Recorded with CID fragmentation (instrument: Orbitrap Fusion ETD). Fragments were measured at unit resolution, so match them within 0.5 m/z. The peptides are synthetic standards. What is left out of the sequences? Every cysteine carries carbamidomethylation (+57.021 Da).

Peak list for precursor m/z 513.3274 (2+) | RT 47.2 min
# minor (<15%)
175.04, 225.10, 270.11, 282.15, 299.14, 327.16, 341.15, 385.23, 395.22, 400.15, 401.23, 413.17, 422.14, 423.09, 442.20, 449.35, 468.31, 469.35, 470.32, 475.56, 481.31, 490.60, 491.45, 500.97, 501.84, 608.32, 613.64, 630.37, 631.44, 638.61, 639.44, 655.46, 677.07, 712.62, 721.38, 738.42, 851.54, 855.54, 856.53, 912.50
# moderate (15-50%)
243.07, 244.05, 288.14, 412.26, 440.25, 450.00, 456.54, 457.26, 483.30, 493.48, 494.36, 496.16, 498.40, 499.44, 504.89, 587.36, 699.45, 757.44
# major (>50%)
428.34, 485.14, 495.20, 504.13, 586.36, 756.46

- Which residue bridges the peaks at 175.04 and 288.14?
  The spacing of 113.10 matches leucine or isoleucine (L/I), whose residue mass is 113.08.

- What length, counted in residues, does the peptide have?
  Its length is 10 residues.

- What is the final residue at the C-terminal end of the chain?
  R = arginine.

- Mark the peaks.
  y1 (175.04); y2 (288.14); y3 (401.23); y5 (586.36); y6 (699.45); y7 (756.46); y8 (855.54); y8 2+ (428.34); y9 (912.50); b3 (270.11); b4 (327.16); b5 (440.25); b8 (738.42); b9 (851.54); b5-H2O (422.14); b7-NH3 (608.32); b8-NH3 (721.38); a4 (299.14); a6 (483.30); precursor-H2O 2+ (504.13); y5 M+1 (587.36); y7 M+1 (757.44)

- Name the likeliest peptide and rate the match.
  LGVGLANLLR (99%)

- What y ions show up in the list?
  y1, y2, y3, y5, y6, y7, y8 and y9.

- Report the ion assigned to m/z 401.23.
  m/z 401.23 is due to y3, that is, the last 3 residues (LLR), charge 1+.

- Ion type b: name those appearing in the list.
  b3, b4, b5, b8 and b9.